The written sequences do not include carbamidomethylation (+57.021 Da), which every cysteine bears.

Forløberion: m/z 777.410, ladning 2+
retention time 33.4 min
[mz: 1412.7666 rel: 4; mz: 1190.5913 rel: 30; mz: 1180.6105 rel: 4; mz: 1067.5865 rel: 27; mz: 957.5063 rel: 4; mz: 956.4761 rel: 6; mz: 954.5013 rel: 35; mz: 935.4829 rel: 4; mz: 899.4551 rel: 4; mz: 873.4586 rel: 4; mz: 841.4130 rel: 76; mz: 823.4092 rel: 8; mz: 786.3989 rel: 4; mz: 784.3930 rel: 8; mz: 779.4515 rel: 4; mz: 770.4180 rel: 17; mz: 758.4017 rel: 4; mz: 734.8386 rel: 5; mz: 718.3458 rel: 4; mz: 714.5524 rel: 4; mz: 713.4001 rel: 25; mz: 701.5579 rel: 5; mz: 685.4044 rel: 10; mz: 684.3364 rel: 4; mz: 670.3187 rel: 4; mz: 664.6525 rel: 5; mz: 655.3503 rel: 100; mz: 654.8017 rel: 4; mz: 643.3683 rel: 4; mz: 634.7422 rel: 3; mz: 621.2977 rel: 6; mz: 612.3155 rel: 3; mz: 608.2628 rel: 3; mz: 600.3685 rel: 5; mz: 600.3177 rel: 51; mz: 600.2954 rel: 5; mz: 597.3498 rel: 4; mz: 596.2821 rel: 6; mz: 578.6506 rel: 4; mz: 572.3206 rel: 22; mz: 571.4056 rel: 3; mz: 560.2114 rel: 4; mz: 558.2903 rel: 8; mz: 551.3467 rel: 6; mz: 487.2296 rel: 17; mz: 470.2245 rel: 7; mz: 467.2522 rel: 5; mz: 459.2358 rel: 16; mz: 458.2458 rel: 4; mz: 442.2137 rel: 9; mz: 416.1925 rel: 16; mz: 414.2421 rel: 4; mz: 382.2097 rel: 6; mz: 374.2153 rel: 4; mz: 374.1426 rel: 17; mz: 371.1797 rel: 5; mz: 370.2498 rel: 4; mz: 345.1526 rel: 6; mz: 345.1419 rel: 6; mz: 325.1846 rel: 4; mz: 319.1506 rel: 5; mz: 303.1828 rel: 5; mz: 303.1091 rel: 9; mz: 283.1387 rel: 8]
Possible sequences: {"AACALLIGEPPSAQR": "near certain"}
Modified residues: only the fixed ones
Formula: C66H112N20O21S
Calculated mass: 1552.8032 Da
Bond coverage: 10 of 14
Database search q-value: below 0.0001
Protein match: GntR family transcriptional regulator (CCNA_00928, A0A0H3C4Y8)
Order not fixed by the main ion series: A1-C3, P11-S12, Q14-R15
Fragment ions:
[mz: 1412.7666 rel: 4 id: ?; mz: 1190.5913 rel: 30 id: ?; mz: 1180.6105 rel: 4 id: b12+; mz: 1067.5865 rel: 27 id: y10+; mz: 957.5063 rel: 4 id: ?; mz: 956.4761 rel: 6 id: ?; mz: 954.5013 rel: 35 id: y9+; mz: 935.4829 rel: 4 id: ?; mz: 899.4551 rel: 4 id: b9+; mz: 873.4586 rel: 4 id: ?; mz: 841.4130 rel: 76 id: y8+; mz: 823.4092 rel: 8 id: y8-H2O+; mz: 786.3989 rel: 4 id: ?; mz: 784.3930 rel: 8 id: y7+; mz: 779.4515 rel: 4 id: ?; mz: 770.4180 rel: 17 id: b8+; mz: 758.4017 rel: 4 id: ?; mz: 734.8386 rel: 5 id: ?; mz: 718.3458 rel: 4 id: ?; mz: 714.5524 rel: 4 id: ?; mz: 713.4001 rel: 25 id: b7+; mz: 701.5579 rel: 5 id: ?; mz: 685.4044 rel: 10 id: a7+; mz: 684.3364 rel: 4 id: ?; mz: 670.3187 rel: 4 id: ?; mz: 664.6525 rel: 5 id: ?; mz: 655.3503 rel: 100 id: y6+; mz: 654.8017 rel: 4 id: ?; mz: 643.3683 rel: 4 id: ?; mz: 634.7422 rel: 3 id: ?; mz: 621.2977 rel: 6 id: ?; mz: 612.3155 rel: 3 id: ?; mz: 608.2628 rel: 3 id: ?; mz: 600.3685 rel: 5 id: ?; mz: 600.3177 rel: 51 id: b6+; mz: 600.2954 rel: 5 id: ?; mz: 597.3498 rel: 4 id: ?; mz: 596.2821 rel: 6 id: ?; mz: 578.6506 rel: 4 id: ?; mz: 572.3206 rel: 22 id: a6+; mz: 571.4056 rel: 3 id: ?; mz: 560.2114 rel: 4 id: ?; mz: 558.2903 rel: 8 id: y5+; mz: 551.3467 rel: 6 id: ?; mz: 487.2296 rel: 17 id: b5+; mz: 470.2245 rel: 7 id: ?; mz: 467.2522 rel: 5 id: ?; mz: 459.2358 rel: 16 id: a5+; mz: 458.2458 rel: 4 id: ?; mz: 442.2137 rel: 9 id: ?; mz: 416.1925 rel: 16 id: int(ACAL); mz: 414.2421 rel: 4 id: ?; mz: 382.2097 rel: 6 id: ?; mz: 374.2153 rel: 4 id: y3+; mz: 374.1426 rel: 17 id: b4+; mz: 371.1797 rel: 5 id: ?; mz: 370.2498 rel: 4 id: ?; mz: 345.1526 rel: 6 id: ?; mz: 345.1419 rel: 6 id: ?; mz: 325.1846 rel: 4 id: ?; mz: 319.1506 rel: 5 id: ?; mz: 303.1828 rel: 5 id: y2+; mz: 303.1091 rel: 9 id: b3+; mz: 283.1387 rel: 8 id: ?]

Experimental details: Taxon: Caulobacter vibrioides NA1000. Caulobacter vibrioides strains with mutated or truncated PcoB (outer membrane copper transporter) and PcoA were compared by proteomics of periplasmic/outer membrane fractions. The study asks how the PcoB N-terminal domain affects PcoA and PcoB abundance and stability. Sample conditions: strain: NA1000; medium: PYE. Proteolysis was carried out with trypsin. MS/MS acquired on timsTOF Pro.